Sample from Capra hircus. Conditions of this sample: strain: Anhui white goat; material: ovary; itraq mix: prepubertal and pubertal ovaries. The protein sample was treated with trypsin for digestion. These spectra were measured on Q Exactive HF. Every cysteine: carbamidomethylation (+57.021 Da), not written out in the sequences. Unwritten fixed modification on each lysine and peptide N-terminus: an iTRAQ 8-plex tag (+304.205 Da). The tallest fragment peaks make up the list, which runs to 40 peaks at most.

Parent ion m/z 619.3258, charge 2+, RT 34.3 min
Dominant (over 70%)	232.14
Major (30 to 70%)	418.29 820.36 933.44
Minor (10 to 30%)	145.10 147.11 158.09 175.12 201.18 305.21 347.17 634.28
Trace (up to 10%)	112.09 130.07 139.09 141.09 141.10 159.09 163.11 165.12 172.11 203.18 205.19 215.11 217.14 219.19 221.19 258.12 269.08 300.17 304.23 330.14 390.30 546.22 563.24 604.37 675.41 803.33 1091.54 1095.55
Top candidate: IWASEDGR
P(correct): 0.55
Next best: IWATDDGR 0.40
The evidence is split between these peptides.
Neutral mass: 1236.637 Da
Peak identities (top candidate):
  232.14 y2
  820.36 y7
  418.29 b1
  634.28 y6
  305.21 tag ion
  158.09 y1-NH3
  175.12 y1
  347.17 y3
  563.24 y5
  803.33 y7-NH3
  112.09 immonium R-NH3
  159.09 immonium W
  390.30 a1
  215.11 y2-NH3
  330.14 y3-NH3
  546.22 y5-NH3
  258.12 internal-WA
  604.37 b2
  675.41 b3